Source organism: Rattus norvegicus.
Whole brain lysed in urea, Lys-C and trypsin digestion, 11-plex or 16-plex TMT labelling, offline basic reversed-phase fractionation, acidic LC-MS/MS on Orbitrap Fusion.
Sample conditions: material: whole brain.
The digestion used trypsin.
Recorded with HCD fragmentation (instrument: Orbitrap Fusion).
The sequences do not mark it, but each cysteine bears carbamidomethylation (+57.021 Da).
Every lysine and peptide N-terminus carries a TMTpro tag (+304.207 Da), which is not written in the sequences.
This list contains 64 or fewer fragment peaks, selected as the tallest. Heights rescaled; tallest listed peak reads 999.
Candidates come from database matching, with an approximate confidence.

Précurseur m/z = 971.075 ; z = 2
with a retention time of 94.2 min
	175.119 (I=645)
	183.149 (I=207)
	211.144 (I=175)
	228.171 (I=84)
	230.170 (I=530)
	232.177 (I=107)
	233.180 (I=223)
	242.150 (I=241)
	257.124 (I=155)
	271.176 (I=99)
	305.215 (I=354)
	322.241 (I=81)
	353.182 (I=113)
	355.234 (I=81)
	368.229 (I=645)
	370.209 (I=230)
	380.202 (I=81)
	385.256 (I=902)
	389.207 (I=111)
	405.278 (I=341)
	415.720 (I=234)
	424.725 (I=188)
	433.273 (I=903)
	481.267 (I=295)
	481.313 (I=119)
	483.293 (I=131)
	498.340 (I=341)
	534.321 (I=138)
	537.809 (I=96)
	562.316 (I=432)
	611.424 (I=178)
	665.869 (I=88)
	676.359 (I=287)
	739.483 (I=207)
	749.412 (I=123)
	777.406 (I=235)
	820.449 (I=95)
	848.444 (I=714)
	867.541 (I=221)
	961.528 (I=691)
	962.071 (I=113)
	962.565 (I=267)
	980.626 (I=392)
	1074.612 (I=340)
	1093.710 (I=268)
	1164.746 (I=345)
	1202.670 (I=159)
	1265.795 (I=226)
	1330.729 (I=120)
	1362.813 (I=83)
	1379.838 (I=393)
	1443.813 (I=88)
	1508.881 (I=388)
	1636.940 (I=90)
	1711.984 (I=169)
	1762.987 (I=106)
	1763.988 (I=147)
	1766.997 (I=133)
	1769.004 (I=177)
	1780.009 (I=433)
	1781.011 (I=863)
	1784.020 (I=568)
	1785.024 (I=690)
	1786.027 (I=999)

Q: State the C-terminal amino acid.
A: It is arginine (R).

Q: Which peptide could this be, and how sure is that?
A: QENTAILQQLLPLR
Confidence: very high

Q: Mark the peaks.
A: y1 175.119, int(LP-28) 183.149, int(LP) 211.144, int(LQ) 242.150, int(QQ) 257.124, y2-17 271.176, intact tag 305.215, int(ILQ) 355.234, y3-17 368.229, int(LQQ) 370.209, y3 385.256, a1 405.278, b1 433.273, y4-17 481.313, int(ILQQ) 483.293, y4 498.340, a2 534.321, b2 562.316, y5 611.424, b3 676.359, y6 739.483, a4 749.412, b4 777.406, a5 820.449, b5 848.444, y7 867.541, b6 961.528, parent-18^2+ 962.071, parent-17^2+ 962.565, y8 980.626, b7 1074.612, y9 1093.710, y10 1164.746, b8 1202.670, y11 1265.795, b9 1330.729, y12-17 1362.813, y12 1379.838, b10 1443.813, y13 1508.881